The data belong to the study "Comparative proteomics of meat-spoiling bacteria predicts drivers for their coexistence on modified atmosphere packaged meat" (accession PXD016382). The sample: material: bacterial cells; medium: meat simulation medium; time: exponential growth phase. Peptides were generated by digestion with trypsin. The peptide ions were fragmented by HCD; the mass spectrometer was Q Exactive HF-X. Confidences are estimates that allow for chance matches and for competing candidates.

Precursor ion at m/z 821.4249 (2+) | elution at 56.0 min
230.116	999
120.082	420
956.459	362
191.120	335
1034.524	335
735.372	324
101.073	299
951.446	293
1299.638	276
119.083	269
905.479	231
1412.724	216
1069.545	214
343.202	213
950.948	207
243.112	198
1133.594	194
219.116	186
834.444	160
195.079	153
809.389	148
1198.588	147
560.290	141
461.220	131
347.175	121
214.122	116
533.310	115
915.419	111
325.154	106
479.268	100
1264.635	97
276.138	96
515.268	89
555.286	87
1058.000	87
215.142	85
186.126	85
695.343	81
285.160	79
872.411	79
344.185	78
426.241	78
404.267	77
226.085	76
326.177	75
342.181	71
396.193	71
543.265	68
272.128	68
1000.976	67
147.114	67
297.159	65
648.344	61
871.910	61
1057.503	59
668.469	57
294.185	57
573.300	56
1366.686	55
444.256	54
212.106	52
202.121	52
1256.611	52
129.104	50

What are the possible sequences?
TQLTEIFNTDNAFK, probability 0.90

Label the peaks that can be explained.
b2 (230.116), imm(F) (120.082), y8 (956.459), imm(Q) (101.073), y11 (1299.638), y12 (1412.724), y9 (1069.545), b3 (343.202), y7 (809.389), y10 (1198.588), y4 (479.268), b5-H2O (555.286), y6 (695.343), internal-LTE (344.185), b4-H2O (426.241), b3-NH3 (326.177), y7-H2O++ (396.193), y1 (147.114), y2 (294.185), b5 (573.300), b2-H2O (212.106), a2 (202.121), y1-H2O (129.104)
Probable co-eluting peptide: AFQNVASFDDTMVEAVSDETRK/3 at m/z 820.73, with b2 (219.116), b3 (347.175), y3 (404.267), b4 (461.220), y4 (533.310), b5 (560.290), y5 (648.344), y6 (735.372), y7 (834.444), y8 (905.479), y9 (1034.524), y10 (1133.594), y11 (1264.635)